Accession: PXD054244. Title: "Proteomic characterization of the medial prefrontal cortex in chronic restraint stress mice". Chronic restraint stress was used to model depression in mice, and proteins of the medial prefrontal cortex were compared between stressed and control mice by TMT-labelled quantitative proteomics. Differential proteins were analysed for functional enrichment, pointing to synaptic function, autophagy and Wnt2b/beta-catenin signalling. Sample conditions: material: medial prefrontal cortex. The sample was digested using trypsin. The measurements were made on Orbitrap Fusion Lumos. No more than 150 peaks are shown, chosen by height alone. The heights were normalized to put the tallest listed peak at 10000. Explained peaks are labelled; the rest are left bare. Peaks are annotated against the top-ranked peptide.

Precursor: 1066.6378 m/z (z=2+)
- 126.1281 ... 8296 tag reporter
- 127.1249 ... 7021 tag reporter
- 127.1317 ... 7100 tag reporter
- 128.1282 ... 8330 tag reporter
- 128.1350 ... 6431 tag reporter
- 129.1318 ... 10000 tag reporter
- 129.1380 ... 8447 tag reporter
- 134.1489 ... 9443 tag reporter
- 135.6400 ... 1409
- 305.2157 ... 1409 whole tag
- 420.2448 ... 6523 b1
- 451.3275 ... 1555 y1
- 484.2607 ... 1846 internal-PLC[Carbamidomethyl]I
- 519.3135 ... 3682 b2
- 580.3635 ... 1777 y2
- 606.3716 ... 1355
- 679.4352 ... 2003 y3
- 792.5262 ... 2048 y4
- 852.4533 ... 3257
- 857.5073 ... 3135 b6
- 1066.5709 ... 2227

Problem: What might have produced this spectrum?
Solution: [TMTpro]-DVPLGAPLC[Carbamidomethyl]IIVEK[TMTpro]
Confidence: 99%
Alternative assignments: none found

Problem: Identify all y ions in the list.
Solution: y1, y2, y3 and y4.

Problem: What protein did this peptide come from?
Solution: Dihydrolipoyllysine-residue acetyltransferase component of pyruvate dehydrogenase complex, mitochondrial (Dlat, Q8BMF4), residues 282 to 295.

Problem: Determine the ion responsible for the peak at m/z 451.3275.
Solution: m/z 451.3275 is assigned as y1, that is, the last residue (K), charge 1+.

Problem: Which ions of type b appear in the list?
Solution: b1, b2 and b6.